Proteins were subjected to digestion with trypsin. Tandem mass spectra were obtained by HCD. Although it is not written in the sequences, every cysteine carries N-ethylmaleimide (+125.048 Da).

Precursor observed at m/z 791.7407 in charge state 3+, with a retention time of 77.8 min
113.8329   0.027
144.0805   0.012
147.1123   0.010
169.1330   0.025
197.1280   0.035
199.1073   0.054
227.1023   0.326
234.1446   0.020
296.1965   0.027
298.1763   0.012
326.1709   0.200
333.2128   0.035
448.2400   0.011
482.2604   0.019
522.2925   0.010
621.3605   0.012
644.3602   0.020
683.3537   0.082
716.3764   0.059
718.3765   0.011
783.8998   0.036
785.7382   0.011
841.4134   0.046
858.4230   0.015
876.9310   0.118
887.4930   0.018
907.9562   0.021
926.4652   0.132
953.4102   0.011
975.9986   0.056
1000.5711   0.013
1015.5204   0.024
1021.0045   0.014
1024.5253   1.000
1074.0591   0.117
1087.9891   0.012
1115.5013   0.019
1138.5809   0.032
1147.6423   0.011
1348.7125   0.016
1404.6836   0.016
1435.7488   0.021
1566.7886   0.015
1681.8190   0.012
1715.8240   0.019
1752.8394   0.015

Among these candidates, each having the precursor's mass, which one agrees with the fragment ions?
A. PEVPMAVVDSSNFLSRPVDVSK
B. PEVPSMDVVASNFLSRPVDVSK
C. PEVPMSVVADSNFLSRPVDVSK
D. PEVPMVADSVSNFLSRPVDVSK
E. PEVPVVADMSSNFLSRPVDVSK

E, that is, PEVPVVADMSSNFLSRPVDVSK.

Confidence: 99%
Ion assignments: 147.1123 -> y1+, 169.1330 -> internal VP-CO, 197.1280 -> internal VP, 199.1073 -> a2+, 227.1023 -> b2+, 234.1446 -> y2+, 296.1965 -> internal VPV, 298.1763 -> a3+, 326.1709 -> b3+, 333.2128 -> y3+, 448.2400 -> y4+, 482.2604 -> internal PVVAD, 522.2925 -> b5+, 621.3605 -> b6+, 644.3602 -> y6+, 683.3537 -> y19+++, 716.3764 -> y20+++, 718.3765 -> y13++, 783.8998 -> y14++, 785.7382 -> prec-H2O+++, 841.4134 -> y15++, 876.9310 -> y16++, 887.4930 -> y8+, 926.4652 -> y17++, 975.9986 -> y18++, 1000.5711 -> y9+, 1015.5204 -> y19-H2O++, 1021.0045 -> b19++, 1024.5253 -> y19++, 1074.0591 -> y20++, 1138.5809 -> y21++, 1147.6423 -> y10+, 1348.7125 -> y12+, 1435.7488 -> y13+, 1566.7886 -> y14+, 1681.8190 -> y15+